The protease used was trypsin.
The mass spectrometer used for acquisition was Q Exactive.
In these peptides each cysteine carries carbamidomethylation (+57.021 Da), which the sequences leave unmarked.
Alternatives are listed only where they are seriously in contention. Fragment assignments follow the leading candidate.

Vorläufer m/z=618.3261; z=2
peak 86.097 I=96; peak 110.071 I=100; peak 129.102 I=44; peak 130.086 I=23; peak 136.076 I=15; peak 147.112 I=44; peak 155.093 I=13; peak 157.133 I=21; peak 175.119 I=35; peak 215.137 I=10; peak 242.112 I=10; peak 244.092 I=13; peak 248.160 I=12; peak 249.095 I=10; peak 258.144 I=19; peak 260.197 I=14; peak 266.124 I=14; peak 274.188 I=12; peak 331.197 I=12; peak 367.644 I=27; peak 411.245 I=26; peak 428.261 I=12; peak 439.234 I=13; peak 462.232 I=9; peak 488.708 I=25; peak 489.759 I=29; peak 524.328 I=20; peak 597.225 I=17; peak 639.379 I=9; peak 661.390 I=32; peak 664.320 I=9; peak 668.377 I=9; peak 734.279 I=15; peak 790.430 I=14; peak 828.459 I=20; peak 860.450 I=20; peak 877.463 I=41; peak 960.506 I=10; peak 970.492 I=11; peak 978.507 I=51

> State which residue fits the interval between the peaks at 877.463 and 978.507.
Peak-to-peak difference 101.044; matches threonine (T), residue mass 101.048.

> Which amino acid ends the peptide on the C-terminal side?
Arginine (R).

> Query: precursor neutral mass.
The value is 1234.638 Da, the product of (m/z − 1.00728) and 2.

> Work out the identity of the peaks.
y1 +R = 175.119, y2 +V = 274.188, y3 +H = 411.245, y4 +L = 524.328, y5 +H = 661.390, y5 2+ = 331.197, y6 +E = 790.430, y7 +S = 877.463, y7 2+ = 439.234, y8 +T = 978.507, y8 2+ = 489.759, b3 +SGI = 258.144, y8-H2O = 960.506, internal IT = 215.137, immonium L/I = 86.097, immonium H = 110.071

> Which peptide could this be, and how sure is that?
  SGITSEHLHVR	0.99